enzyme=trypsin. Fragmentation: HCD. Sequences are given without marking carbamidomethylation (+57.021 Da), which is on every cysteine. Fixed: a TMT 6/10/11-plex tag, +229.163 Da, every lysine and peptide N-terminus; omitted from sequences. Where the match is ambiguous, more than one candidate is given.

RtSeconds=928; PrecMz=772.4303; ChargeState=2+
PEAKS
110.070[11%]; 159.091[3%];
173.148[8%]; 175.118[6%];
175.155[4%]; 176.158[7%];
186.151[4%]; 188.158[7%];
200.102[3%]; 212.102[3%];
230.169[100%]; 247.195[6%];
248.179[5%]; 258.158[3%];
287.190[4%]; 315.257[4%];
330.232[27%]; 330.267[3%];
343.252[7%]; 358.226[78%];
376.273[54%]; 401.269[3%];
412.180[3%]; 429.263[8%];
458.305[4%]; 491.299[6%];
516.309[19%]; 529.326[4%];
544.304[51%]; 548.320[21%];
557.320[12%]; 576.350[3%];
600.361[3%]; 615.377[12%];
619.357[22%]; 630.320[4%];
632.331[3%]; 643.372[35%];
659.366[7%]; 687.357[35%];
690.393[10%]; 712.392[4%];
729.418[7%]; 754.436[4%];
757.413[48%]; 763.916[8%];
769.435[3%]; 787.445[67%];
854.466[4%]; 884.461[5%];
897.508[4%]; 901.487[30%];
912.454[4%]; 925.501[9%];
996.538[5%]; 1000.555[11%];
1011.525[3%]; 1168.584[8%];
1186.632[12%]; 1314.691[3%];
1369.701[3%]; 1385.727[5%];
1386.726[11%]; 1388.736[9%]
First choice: QWVNPAAGDK, 0.99
Mods: only the fixed ones | Elemental formula: C64[13C]8H112N16[15N]2O19 | Monoisotopic mass: 1542.8560 Da | Cleavages seen: 9 of 9
Annotated peaks: 159.091: imm(W); 200.102: internal AAG; 212.102: internal NP; 230.169: whole tag; 330.232: a1; 358.226: b1; 376.273: y1; 412.180: internal PAAGD; 491.299: y2; 516.309: a2; 544.304: b2; 548.320: y3; 615.377: a3; 619.357: y4; 643.372: b3; 690.393: y5; 729.418: a4; 757.413: b4; 763.916: prec-NH3++; 769.435: y6-H2O; 787.445: y6; 854.466: b5; 884.461: y7-NH3; 897.508: a6; 901.487: y7; 925.501: b6; 996.538: b7; 1000.555: y8; 1168.584: b9; 1186.632: y9